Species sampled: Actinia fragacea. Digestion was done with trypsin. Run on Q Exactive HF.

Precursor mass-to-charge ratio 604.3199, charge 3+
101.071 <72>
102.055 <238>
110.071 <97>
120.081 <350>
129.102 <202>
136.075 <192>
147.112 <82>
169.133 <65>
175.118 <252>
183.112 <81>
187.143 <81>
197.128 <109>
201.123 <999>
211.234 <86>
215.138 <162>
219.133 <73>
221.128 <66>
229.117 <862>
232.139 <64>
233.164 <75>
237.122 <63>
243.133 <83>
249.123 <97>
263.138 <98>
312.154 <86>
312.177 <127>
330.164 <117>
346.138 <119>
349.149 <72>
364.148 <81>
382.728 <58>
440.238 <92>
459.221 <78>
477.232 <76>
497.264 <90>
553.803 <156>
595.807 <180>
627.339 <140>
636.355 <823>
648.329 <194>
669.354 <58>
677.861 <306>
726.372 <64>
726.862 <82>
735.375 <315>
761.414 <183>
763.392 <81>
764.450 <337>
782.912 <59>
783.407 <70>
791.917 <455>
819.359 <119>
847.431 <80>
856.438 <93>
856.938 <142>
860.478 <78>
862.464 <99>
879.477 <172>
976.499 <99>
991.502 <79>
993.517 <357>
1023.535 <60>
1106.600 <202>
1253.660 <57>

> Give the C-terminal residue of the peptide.
R (arginine).

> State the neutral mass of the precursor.
Subtract 1.00728 from the m/z and multiply the result by 3: 1809.938 Da.

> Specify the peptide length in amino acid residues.
Length: 15 residues.

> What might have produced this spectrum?
VELDTFLNDKPVQHR
Reliability: confident, 99%

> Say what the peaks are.
101.071 = immonium Q | 102.055 = immonium E | 110.071 = immonium H | 120.081 = immonium F | 169.133 = int(PV-28) | 175.118 = y1 | 197.128 = int(PV) | 201.123 = a2 | 215.138 = int(EL-28) | 221.128 = int(TF-28) | 229.117 = b2 | 243.133 = int(EL) | 249.123 = int(TF) | 312.154 = int(LDT-18) | 312.177 = y2 | 330.164 = int(LDT) | 346.138 = int(DTF-18) | 364.148 = int(DTF) | 382.728 = y6^2+ | 440.238 = y3 | 477.232 = int(LDTF) | 497.264 = y8^2+ | 553.803 = y9^2+ | 627.339 = y10^2+ | 636.355 = y5 | 669.354 = y11-17^2+ | 677.861 = y11^2+ | 726.372 = y12-18^2+ | 726.862 = y12-17^2+ | 735.375 = y12^2+ | 764.450 = y6 | 782.912 = y13-18^2+ | 783.407 = y13-17^2+ | 791.917 = y13^2+ | 847.431 = y14-18^2+ | 856.438 = y14^2+ | 856.938 = y14^2+ iso1 | 879.477 = y7 | 976.499 = y8-17 | 993.517 = y8 | 1106.600 = y9 | 1253.660 = y10

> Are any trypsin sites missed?
It has none.

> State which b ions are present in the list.
b2.

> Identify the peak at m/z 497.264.
m/z 497.264 represents y8^2+, namely the last 8 residues (NDKPVQHR), charge 2+.

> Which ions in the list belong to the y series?
y1, y2, y3, y5, y6, y7, y8, y9, y10, y11, y12, y13 and y14.